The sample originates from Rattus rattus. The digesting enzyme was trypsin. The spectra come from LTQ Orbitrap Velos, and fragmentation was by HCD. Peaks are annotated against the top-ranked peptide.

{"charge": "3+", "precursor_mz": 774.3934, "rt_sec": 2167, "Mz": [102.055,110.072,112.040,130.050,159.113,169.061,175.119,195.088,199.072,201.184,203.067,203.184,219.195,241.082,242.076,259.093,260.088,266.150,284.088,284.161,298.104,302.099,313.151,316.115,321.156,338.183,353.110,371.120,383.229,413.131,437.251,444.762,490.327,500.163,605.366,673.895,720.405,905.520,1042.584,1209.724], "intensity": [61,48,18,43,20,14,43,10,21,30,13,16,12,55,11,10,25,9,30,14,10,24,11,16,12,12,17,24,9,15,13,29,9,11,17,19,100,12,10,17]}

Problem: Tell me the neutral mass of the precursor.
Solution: Computed: 2320.158 Da. Method: (m/z − 1.00728) × 3.

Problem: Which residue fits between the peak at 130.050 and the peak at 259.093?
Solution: Difference 129.043, in line with glutamate (E) (residue mass 129.043).

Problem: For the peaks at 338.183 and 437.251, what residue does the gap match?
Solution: Gap of 99.068 observed, consistent with residue mass 99.068 for valine (V).

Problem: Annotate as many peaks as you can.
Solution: 175.119 [y1 +R]; 338.183 [y2 +Y]; 437.251 [y3 +V]; 720.405 [y6 +PSV]; 1209.724 [y8 +GK[+304.2054]]; 605.366 [y8++]; 673.895 [y9++ +H]; 130.050 [b1 +[+42.0106]-S]; 259.093 [b2 +E]; 316.115 [b3 +G]; 321.156 [y2-NH3]; 241.082 [b2-H2O]; 298.104 [b3-H2O]; 413.131 [b4-H2O]; 500.163 [b5-H2O]; 102.055 [a1]; 195.088 [internal HG]; 203.067 [internal DS]; 242.076 [internal GDS-H2O]; 260.088 [internal GDS]; 266.150 [internal PSV-H2O]; 284.088 [internal EGD-H2O]; 284.161 [internal PSV]; 302.099 [internal EGD]; 383.229 [internal PSVV]; 490.327 [internal GK[+304.2054]]; 110.072 [imm H]

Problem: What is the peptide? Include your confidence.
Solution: [+42.0106]-SEGDSVGDSVHGK[+304.2054]PSVVYR
Reliability: very strong

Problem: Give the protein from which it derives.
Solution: Protein RER1 (Rer1, Q498C8, Rattus norvegicus), residues 2 to 20.